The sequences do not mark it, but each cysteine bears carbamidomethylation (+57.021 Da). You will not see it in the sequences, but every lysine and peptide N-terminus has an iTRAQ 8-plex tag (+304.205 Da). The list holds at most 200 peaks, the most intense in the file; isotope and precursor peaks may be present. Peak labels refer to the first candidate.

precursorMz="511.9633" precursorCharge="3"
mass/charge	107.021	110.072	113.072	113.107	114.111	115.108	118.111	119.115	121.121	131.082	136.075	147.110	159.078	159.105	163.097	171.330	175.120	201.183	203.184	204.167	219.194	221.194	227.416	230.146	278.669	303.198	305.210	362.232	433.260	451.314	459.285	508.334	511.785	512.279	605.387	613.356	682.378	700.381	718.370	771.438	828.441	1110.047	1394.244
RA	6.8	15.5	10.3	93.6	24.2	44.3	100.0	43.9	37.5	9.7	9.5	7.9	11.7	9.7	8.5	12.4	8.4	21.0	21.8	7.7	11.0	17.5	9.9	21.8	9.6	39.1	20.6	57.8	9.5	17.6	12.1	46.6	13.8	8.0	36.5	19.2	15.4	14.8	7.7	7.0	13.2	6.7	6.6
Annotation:
113.107,reporter ion
114.111,reporter ion
115.108,reporter ion
118.111,reporter ion
119.115,reporter ion
121.121,reporter ion
303.198,y3 2+
305.210,tag ion
362.232,b1
451.314,y1
459.285,b2
508.334,y2
605.387,y3
613.356,b4
682.378,b5-H2O
700.381,b5
771.438,b6
828.441,b7
Match: GPPGSAGTPGK
Probability: 99%
Mods: only the fixed ones; Molecular formula: C53[13C]14H112N18[15N]2O20; Monoisotopic mass: 1532.8772 Da; Share of listed intensity explained: 69%; Cleavages seen: 9 of 10; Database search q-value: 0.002; Observed mass: 1532.868 Da

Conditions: Sampled organism(s): Capra hircus. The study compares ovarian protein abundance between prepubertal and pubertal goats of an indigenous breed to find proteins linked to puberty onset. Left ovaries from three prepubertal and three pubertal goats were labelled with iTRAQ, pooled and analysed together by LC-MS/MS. Sample conditions: strain: Anhui white goat; material: ovary; itraq mix: prepubertal and pubertal ovaries. Peptides were generated by digestion with trypsin. MS instrument: Q Exactive HF.